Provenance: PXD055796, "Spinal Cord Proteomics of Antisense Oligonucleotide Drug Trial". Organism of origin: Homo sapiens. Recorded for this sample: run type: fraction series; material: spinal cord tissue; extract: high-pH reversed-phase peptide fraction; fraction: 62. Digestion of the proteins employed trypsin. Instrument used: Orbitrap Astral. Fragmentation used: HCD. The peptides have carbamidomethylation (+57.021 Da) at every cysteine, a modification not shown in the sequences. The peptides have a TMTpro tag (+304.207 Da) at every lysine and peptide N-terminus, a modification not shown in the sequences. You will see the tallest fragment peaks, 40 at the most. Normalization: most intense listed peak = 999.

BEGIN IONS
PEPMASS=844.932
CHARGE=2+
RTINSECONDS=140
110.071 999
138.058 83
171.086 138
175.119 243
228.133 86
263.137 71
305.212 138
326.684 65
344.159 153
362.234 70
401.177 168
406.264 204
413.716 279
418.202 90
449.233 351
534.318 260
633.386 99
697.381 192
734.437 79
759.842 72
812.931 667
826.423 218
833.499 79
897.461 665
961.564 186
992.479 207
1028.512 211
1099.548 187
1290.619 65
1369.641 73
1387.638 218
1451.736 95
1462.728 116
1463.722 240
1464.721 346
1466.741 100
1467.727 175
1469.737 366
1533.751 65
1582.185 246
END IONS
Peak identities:
mz,ion
812.931,precursor-CH4SO++
534.318,b2
175.119,y1
992.479,y8-CH4SO
406.264,b1
961.564,b6
401.177,y3-NH3
305.212,tag ion
633.386,b3
418.202,y3
833.499,b5
734.437,b4
Sequence: TQVTVQYM[+15.9949]QDR
Posterior probability: 99%
Close rivals: none in contention
Chemical formula: C65[13C]7H118N18[15N]2O24S | Calculated mass: 1687.8524 Da | Matched intensity: 29% | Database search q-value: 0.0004 | Protein match: S-adenosylmethionine synthase isoform type-2 (MAT2A, P31153) | Residues: 182-192 | Order taken from the database: Y7-M8, Q9-D10